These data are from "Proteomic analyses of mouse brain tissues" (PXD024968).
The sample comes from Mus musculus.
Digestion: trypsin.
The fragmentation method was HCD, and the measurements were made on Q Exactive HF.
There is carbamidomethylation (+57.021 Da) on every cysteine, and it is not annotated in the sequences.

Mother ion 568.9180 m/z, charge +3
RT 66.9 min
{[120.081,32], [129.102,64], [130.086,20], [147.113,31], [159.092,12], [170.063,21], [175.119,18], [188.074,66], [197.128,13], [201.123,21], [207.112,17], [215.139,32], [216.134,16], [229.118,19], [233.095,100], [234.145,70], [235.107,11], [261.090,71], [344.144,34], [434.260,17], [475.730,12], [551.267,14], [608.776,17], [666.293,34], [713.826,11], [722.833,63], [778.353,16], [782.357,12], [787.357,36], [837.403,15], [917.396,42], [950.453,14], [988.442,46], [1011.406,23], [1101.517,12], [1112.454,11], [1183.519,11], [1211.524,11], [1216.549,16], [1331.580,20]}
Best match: no reliable match
Measured neutral mass: 1703.732 Da